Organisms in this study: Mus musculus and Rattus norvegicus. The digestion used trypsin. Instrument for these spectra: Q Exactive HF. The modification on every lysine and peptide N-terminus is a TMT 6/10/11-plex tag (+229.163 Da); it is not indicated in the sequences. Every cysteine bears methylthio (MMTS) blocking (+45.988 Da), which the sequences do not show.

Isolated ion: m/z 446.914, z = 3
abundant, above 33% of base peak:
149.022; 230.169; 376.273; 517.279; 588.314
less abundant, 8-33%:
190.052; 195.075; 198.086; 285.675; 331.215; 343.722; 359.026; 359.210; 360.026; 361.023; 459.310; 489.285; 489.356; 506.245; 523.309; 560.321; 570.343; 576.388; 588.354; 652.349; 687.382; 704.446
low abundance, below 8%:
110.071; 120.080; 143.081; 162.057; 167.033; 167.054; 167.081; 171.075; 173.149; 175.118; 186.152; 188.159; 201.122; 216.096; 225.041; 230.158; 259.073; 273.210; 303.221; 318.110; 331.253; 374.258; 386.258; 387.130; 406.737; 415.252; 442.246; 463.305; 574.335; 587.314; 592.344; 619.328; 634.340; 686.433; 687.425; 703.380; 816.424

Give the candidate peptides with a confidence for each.
TDAAVEM(ox)K
Probability: 99%

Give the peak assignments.
| m/z | ion |
|---|---|
| 230.169 | intact tag |
| 303.221 | a1 |
| 331.215 | b1 |
| 376.273 | y1 |
| 459.310 | y2-CH4SO |
| 489.285 | a3 |
| 517.279 | b3 |
| 523.309 | y2 |
| 560.321 | a4 |
| 588.314 | b4 |
| 588.354 | y3-CH4SO |
| 634.340 | y3-H2O |
| 652.349 | y3 |
| 687.382 | b5 |
| 816.424 | b6 |

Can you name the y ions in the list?
y1, y2 and y3.

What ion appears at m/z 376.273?
Peak at m/z 376.273, assigned y1: the last residue (K), charge 1+.

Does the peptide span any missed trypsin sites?
There are none.